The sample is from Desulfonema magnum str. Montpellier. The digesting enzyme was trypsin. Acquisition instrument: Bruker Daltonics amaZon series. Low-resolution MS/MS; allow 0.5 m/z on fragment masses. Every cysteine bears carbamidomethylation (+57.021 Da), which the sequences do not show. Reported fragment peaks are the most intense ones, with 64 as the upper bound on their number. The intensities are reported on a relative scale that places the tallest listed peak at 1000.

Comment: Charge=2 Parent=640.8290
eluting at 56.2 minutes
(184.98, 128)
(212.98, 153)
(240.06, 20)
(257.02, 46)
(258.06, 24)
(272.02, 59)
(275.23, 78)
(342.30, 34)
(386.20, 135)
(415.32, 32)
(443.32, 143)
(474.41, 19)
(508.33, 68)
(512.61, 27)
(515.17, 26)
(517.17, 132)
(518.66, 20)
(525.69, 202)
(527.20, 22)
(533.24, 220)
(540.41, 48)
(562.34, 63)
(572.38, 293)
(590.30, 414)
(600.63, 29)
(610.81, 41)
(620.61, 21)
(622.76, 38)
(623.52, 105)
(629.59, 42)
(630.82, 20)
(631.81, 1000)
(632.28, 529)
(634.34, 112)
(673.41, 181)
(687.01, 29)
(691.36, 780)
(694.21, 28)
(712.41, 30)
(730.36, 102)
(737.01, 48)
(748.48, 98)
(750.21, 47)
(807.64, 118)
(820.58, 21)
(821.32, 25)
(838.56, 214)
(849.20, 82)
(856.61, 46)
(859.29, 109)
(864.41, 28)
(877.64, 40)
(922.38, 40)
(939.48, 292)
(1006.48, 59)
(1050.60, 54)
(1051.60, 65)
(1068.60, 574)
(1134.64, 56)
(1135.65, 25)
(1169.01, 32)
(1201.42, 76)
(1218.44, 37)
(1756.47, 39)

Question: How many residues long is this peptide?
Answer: Peptide length = 11 residues.

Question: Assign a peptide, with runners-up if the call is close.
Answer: LVETFGTEEQK - 99%

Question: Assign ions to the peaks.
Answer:
- y2, 275.23
- y4, 533.24
- y5, 634.34
- y6, 691.36
- y7, 838.56
- y8, 939.48
- y9, 1068.60
- b3, 342.30
- b4, 443.32
- b5, 590.30
- b7, 748.48
- b8, 877.64
- b9, 1006.48
- b10, 1134.64
- y3-H2O, 386.20
- y6-H2O, 673.41
- y7-NH3, 821.32
- y8-NH3, 922.38
- y9-H2O, 1050.60
- y9-NH3, 1051.60
- y9-H2O++, 525.69
- b5-H2O, 572.38
- b7-H2O, 730.36
- a4, 415.32
- a5, 562.34
- precursor-H2O++, 631.81
- b10 M+1, 1135.65

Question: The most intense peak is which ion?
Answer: The peak at m/z 631.81 is precursor-H2O++: the whole peptide after loss of water.

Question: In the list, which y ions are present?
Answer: y2, y4, y5, y6, y7, y8 and y9.